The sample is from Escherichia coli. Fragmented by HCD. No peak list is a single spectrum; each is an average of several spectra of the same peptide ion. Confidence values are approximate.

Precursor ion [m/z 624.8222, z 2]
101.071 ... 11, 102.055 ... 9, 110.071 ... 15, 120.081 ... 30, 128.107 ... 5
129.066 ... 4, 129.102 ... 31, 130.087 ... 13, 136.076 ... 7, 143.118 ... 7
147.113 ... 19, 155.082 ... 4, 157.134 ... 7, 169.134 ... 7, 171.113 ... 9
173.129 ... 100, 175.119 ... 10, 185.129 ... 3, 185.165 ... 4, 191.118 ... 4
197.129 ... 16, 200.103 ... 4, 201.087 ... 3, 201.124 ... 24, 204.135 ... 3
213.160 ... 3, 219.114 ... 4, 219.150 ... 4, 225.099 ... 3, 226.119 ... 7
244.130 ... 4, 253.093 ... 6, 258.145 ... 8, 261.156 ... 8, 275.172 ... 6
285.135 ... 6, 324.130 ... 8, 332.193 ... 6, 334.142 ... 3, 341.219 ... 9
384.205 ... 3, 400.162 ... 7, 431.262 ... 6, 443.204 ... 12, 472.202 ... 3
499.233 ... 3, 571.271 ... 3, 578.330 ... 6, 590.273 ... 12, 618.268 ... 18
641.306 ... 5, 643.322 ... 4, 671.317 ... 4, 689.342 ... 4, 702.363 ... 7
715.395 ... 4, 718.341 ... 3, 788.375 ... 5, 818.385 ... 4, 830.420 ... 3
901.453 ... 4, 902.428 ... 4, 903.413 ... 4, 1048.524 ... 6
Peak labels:
y1 +K: 147.113
y2 +N: 261.156
y3 +A: 332.193
y4 +V: 431.262
y5 +F: 578.330
y6 +H: 715.395
y7 +D: 830.420
y8 +A: 901.453
y9 +F: 1048.524
b2 +TV: 201.124
b6: 671.317
b7 +F: 818.385
y1-H2O: 129.102
y1-NH3: 130.087
y2-NH3: 244.130
a2: 173.129
a6: 643.322
VA-CO internal: 143.118
VA internal: 171.113
FA-CO internal: 191.118
FA internal: 219.114
DH-CO internal: 225.099
DH internal: 253.093
HF internal: 285.135
ADH internal: 324.130
FAD internal: 334.142
HFV internal: 384.205
DHF internal: 400.162
DHFV internal: 499.233
imm. H: 110.071
imm. F: 120.081
Top hit: TVFADHFVANK
Estimated confidence: very strong
Calculated mass: 1247.6299 Da
Intensity explained: 62%
Bonds covered: 9 of 10
Species: Escherichia coli
Order not shown by the fragments: T1-V2